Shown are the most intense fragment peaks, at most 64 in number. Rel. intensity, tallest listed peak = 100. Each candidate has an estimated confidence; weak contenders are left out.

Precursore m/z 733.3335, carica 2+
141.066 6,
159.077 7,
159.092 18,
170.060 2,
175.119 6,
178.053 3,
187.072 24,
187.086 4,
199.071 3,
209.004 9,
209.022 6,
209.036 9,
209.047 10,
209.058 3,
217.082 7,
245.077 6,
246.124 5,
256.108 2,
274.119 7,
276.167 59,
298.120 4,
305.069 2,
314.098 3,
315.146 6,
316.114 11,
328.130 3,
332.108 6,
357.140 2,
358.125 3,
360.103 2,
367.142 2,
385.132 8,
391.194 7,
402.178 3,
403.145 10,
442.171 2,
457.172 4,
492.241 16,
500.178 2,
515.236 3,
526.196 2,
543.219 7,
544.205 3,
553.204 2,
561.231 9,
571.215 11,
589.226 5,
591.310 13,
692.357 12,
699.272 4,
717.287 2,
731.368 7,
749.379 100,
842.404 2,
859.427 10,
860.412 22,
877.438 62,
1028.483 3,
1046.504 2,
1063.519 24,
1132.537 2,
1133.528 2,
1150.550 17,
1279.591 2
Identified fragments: a2 = 159.077, imm(W) = 159.092, y1 = 175.119, b2 = 187.072, internal-ES-H2O = 199.071, internal-ES = 217.082, internal-DE = 245.077, internal-SW-CO = 246.124, internal-SW-H2O = 256.108, internal-SW = 274.119, y2 = 276.167, internal-DES-H2O = 314.098, internal-WQ = 315.146, b3 = 316.114, internal-DES = 332.108, b4-H2O = 385.132, y3 = 391.194, internal-SWQ = 402.178, b4 = 403.145, y4 = 492.241, a5 = 561.231, b5-H2O = 571.215, b5 = 589.226, y5 = 591.310, y6 = 692.357, b6-H2O = 699.272, b6 = 717.287, y7-H2O = 731.368, y7 = 749.379, y8-H2O = 859.427, y8-NH3 = 860.412, y8 = 877.438, y9 = 1063.519, y10-H2O = 1132.537, y10-NH3 = 1133.528, y10 = 1150.550, y11 = 1279.591
Proposed sequence: ADESWQGTVTDTR [almost certain]
Formula: C60H92N18O25
Calculated mass: 1464.6481 Da
Intensity explained: 83%
Bonds covered: 11 of 12
Source protein: Calsyntenin-3 (Clstn3, Q99JH7)
Protein positions: 684-696
Taxon: Mus musculus
Measured neutral mass: 1464.652 Da
Order not fixed by the main ion series: A1-D2

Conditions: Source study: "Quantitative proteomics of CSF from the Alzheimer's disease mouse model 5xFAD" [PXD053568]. The sample was taken from Mus musculus. Experimental condition: material: cerebrospinal fluid. Digested with trypsin. Which instrument and fragmentation? Q Exactive HF and HCD.